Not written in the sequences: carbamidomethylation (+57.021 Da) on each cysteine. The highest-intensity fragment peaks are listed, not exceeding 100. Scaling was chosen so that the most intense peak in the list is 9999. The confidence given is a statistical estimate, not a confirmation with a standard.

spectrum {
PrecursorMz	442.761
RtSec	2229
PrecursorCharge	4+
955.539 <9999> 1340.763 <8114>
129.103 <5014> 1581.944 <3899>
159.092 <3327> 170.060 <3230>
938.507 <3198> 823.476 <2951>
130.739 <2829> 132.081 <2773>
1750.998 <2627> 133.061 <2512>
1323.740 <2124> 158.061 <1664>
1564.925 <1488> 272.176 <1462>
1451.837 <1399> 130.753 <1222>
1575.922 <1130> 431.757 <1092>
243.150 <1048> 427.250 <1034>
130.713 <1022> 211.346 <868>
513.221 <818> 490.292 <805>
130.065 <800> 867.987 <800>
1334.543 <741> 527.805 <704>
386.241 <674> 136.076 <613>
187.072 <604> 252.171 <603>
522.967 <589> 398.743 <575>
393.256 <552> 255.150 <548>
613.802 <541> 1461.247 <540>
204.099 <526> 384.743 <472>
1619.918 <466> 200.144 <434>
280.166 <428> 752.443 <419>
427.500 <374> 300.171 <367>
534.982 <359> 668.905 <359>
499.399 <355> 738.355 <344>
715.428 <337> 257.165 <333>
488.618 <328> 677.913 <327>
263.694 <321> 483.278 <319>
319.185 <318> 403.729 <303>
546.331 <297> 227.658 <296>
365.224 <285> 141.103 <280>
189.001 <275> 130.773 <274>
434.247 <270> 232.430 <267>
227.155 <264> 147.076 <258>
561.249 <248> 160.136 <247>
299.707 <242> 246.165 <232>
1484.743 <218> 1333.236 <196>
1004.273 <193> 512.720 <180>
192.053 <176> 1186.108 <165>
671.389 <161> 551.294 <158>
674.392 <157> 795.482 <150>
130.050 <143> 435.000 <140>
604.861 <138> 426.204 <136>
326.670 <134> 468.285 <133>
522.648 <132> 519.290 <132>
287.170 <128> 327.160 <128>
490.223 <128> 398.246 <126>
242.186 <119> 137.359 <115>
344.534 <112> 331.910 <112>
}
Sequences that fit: {"WLKSAKVPERKLQAN": 0.99}
Formula: C80H134N24O21
Calculated mass: 1767.0155 Da
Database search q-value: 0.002
Taxon: Homo sapiens
Measured neutral mass: 1767.015 Da
Stretches of unproven order: S4-K6, P8-E9, K11-Q13
Explained peaks:
133.06,y(1)
159.09,Imm-W
187.07,y(2)-17
204.10,y(2)
242.19,internal LK
272.18,a(2)
287.17,y(5)^2
300.17,b(2)
319.19,y(8)^3
365.22,y(6)^2
386.24,internal SAKV
398.25,b(7)-18^2
398.74,b(7)-17^2
490.29,y(13)^3
519.29,y(9)-17^2
527.81,y(9)^2
752.44,internal PERKLQ
795.48,b(7)-18
938.51,y(8)-17
955.54,y(8)
1323.74,y(12)-17
1340.76,y(12)
1451.84,y(13)-17
1564.93,b(13)
1581.94,y(14)

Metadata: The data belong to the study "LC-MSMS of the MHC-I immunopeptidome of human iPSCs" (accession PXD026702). Species sampled: Homo sapiens. Recorded for this sample: strain: Fibro-iPSC; material: cells; treatment: untreated; extract: MHC class I immunoprecipitation (W6/32). The spectra come from peptides that were not subjected to protease digestion. Instrument = Q Exactive HF.